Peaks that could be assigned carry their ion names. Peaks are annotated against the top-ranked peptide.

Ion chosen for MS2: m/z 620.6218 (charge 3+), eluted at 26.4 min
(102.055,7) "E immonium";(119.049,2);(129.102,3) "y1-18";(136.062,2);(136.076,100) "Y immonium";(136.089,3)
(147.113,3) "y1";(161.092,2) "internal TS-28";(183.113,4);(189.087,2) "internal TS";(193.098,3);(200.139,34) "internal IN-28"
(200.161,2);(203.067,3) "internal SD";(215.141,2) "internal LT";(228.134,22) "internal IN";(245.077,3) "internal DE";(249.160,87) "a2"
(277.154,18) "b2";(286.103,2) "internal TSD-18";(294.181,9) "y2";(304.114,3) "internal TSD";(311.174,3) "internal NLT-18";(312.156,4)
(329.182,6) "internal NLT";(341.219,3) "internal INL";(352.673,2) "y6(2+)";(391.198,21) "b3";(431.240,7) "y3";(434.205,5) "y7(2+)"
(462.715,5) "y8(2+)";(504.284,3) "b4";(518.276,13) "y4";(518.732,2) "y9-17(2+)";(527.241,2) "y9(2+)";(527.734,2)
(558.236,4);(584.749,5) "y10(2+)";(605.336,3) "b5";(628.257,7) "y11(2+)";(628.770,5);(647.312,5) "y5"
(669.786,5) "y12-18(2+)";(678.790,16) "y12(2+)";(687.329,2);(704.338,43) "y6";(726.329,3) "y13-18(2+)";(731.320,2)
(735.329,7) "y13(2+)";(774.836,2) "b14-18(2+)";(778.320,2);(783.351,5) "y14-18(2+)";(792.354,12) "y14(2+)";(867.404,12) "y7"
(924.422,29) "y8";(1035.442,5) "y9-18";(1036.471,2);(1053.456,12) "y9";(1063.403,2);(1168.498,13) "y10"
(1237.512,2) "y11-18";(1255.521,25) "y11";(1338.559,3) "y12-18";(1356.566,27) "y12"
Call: YINLTSDEGYGESHFK, probability 99%
Modifications: none
Formula: C83H118N20O29
Precursor mass error: +3.3 ppm
Bond coverage: 14 of 15
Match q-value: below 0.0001
Protein's organism: Cellulophaga lytica
Precursor neutral mass: 1858.844 Da
Order not fixed by the main ion series: Y1-I2

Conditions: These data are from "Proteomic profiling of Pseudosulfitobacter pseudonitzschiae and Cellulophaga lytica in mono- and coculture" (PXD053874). Species in the dataset: Cellulophaga lytica and Pseudosulfitobacter pseudonitzschiae. Experimental condition: material: cells from agar colonies; medium: RMAR agar (1.2% agar). The protease used was trypsin. Instrument and fragmentation method: Orbitrap Exploris 480, HCD.